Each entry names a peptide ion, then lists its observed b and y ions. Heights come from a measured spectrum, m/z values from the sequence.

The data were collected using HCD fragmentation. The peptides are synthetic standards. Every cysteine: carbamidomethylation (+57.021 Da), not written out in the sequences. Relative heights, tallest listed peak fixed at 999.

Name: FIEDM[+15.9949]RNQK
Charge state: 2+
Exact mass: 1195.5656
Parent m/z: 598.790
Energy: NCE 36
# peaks
- 147.113 ... 153 "y1"
- 261.160 ... 559 "b2"
- 275.171 ... 19 "y2"
- 346.679 ... 116 "y5++"
- 389.214 ... 32 "y3"
- 390.202 ... 62 "b3"
- 404.193 ... 90 "y6++"
- 468.714 ... 228 "y7++"
- 505.229 ... 26 "b4"
- 525.256 ... 299 "y8++"
- 545.315 ... 98 "y4"
- 692.351 ... 417 "y5"
- 807.378 ... 292 "y6"
- 922.409 ... 62 "b7"
- 936.420 ... 999 "y7"
- 1049.504 ... 111 "y8"
- 1050.467 ... 74 "b8"

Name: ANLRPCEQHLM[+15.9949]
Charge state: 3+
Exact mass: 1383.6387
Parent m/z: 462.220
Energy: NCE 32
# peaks
- 166.053 ... 999 "y1"
- 186.087 ... 579 "b2"
- 228.140 ... 68 "b4++"
- 279.137 ... 794 "y2"
- 299.171 ... 40 "b3"
- 416.196 ... 449 "y3"
- 455.272 ... 85 "b4"
- 465.694 ... 347 "y7++"
- 543.745 ... 539 "y8++"
- 544.255 ... 357 "y4"
- 600.287 ... 960 "y9++"
- 657.308 ... 834 "y10++"
- 673.297 ... 167 "y5"
- 833.328 ... 146 "y6"
- 930.381 ... 323 "y7"
- 969.457 ... 61 "b8"

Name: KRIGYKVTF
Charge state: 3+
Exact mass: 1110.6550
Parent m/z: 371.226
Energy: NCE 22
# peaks
- 166.086 ... 999 "y1"
- 267.134 ... 249 "y2"
- 373.737 ... 87 "b6++"
- 423.271 ... 234 "b7++"
- 473.795 ... 674 "b8++"
- 492.287 ... 340 "y8++"
- 494.297 ... 117 "y4"
- 618.372 ... 133 "b5"
- 657.361 ... 59 "y5"
- 714.382 ... 44 "y6"
- 746.467 ... 54 "b6"

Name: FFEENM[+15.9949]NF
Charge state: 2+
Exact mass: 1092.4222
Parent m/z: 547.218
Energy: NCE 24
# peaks
- 166.086 ... 999 "y1"
- 280.129 ... 601 "y2"
- 295.144 ... 946 "b2"
- 424.187 ... 450 "b3"
- 427.165 ... 208 "y3"
- 541.208 ... 265 "y4"
- 553.229 ... 357 "b4"
- 667.272 ... 484 "b5"
- 670.250 ... 41 "y5"
- 799.293 ... 167 "y6"
- 814.308 ... 603 "b6"
- 928.351 ... 490 "b7"
- 946.361 ... 59 "y7"

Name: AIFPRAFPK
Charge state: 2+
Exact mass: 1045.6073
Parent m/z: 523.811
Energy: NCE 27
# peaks
- 147.113 ... 68 "y1"
- 185.128 ... 454 "b2"
- 244.166 ... 528 "y2"
- 332.197 ... 88 "b3"
- 358.216 ... 124 "y6++"
- 391.234 ... 18 "y3"
- 402.232 ... 29 "b7++"
- 431.750 ... 999 "y7++"
- 450.758 ... 33 "b8++"
- 488.292 ... 160 "y8++"
- 585.351 ... 17 "b5"
- 618.372 ... 16 "y5"
- 656.388 ... 44 "b6"
- 715.425 ... 870 "y6"
- 803.456 ... 838 "b7"
- 862.493 ... 895 "y7"

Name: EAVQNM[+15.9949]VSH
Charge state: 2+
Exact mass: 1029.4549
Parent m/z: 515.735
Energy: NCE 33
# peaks
- 156.077 ... 635 "y1"
- 201.087 ... 855 "b2"
- 243.109 ... 828 "y2"
- 300.155 ... 123 "b3"
- 342.177 ... 400 "y3"
- 366.161 ... 197 "y6++"
- 415.695 ... 115 "y7++"
- 489.213 ... 399 "y4"
- 603.255 ... 999 "y5"
- 731.314 ... 598 "y6"
- 830.383 ... 294 "y7"

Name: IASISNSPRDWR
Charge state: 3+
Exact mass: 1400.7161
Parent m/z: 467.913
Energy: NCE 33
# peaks
- 175.119 ... 61 "y1"
- 185.128 ... 147 "b2"
- 272.160 ... 26 "b3"
- 361.198 ... 999 "y2"
- 365.193 ... 13 "y5++"
- 408.709 ... 11 "y6++"
- 465.731 ... 15 "y7++"
- 476.225 ... 9 "y3"
- 509.247 ... 135 "y8++"
- 565.789 ... 73 "y9++"
- 609.305 ... 622 "y10++"
- 644.823 ... 490 "y11++"
- 729.379 ... 6 "y5"
- 816.411 ... 6 "y6"
- 930.454 ... 15 "y7"
- 1017.486 ... 9 "y8"

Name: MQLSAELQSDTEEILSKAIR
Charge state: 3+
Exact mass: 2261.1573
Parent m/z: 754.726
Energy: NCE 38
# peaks
- 175.119 ... 227 "y1"
- 260.106 ... 999 "b2"
- 288.203 ... 67 "y2"
- 344.229 ... 13 "y6++"
- 359.240 ... 213 "y3"
- 373.190 ... 147 "b3"
- 460.222 ... 15 "b4"
- 487.335 ... 153 "y4"
- 529.814 ... 15 "y9++"
- 574.367 ... 411 "y5"
- 580.338 ... 47 "y10++"
- 660.302 ... 29 "b6"
- 681.367 ... 77 "y12++"
- 687.451 ... 452 "y6"
- 745.396 ... 67 "y13++"
- 800.535 ... 292 "y7"
- 801.938 ... 69 "y14++"
- 929.578 ... 294 "y8"
- 945.494 ... 12 "y17++"
- 1058.620 ... 186 "y9"
- 1159.668 ... 290 "y10"
- 1274.695 ... 189 "y11"
- 1361.727 ... 479 "y12"
- 1489.786 ... 157 "y13"
- 1602.870 ... 34 "y14"

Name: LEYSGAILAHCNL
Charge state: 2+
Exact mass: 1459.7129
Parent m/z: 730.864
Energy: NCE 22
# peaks
- 243.134 ... 900 "b2"
- 246.145 ... 22 "y2"
- 406.197 ... 275 "b3"
- 493.229 ... 213 "b4"
- 543.234 ... 270 "y4"
- 550.251 ... 53 "b5"
- 608.295 ... 50 "b11++"
- 609.800 ... 999 "y11++"
- 614.271 ... 498 "y5"
- 621.288 ... 279 "b6"
- 665.316 ... 268 "b12++"
- 674.322 ... 142 "y12++"
- 727.356 ... 771 "y6"
- 734.372 ... 302 "b7"
- 840.440 ... 435 "y7"
- 847.456 ... 161 "b8"
- 911.477 ... 167 "y8"
- 918.493 ... 103 "b9"
- 968.498 ... 522 "y9"
- 1055.530 ... 625 "y10"
- 1055.552 ... 625 "b10"
- 1215.583 ... 51 "b11"
- 1218.594 ... 722 "y11"
- 1347.636 ... 18 "y12"

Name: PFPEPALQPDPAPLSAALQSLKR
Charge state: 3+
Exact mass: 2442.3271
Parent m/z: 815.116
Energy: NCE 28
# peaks
- 175.119 ... 99 "y1"
- 245.128 ... 491 "b2"
- 471.224 ... 319 "b4"
- 487.293 ... 86 "y9++"
- 503.330 ... 91 "y4"
- 592.362 ... 828 "y11++"
- 631.389 ... 104 "y5"
- 639.314 ... 87 "b6"
- 676.406 ... 528 "y13++"
- 744.473 ... 125 "y6"
- 752.398 ... 226 "b7"
- 782.446 ... 999 "y15++"
- 846.476 ... 185 "y16++"
- 880.456 ... 366 "b8"
- 886.547 ... 123 "y8"
- 903.018 ... 70 "y17++"
- 938.536 ... 52 "y18++"
- 973.579 ... 238 "y9"
- 987.063 ... 744 "y19++"
- 1086.663 ... 67 "y10"
- 1092.536 ... 206 "b10"
- 1100.110 ... 424 "y21++"
- 1183.716 ... 407 "y11"
- 1260.626 ... 256 "b12"
- 1351.806 ... 155 "y13"
- 1563.885 ... 150 "y15"

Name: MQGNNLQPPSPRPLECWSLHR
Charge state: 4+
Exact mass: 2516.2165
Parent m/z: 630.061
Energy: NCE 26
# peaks
- 175.119 ... 31 "y1"
- 260.106 ... 100 "b2"
- 425.262 ... 18 "y3"
- 429.706 ... 14 "y6++"
- 512.294 ... 42 "y4"
- 545.214 ... 128 "b5"
- 545.612 ... 17 "y13+++"
- 577.963 ... 404 "y14+++"
- 658.298 ... 49 "b6"
- 658.344 ... 10 "y16+++"
- 696.358 ... 10 "y17+++"
- 698.373 ... 23 "y5"
- 725.872 ... 15 "y11++"
- 734.373 ... 15 "y18+++"
- 753.380 ... 25 "y19+++"
- 769.388 ... 28 "y12++"
- 786.356 ... 28 "b7"
- 796.066 ... 12 "y20+++"
- 817.915 ... 207 "y13++"
- 830.417 ... 18 "b15++"
- 866.441 ... 999 "y14++"
- 910.433 ... 15 "b16++"
- 930.470 ... 90 "y15++"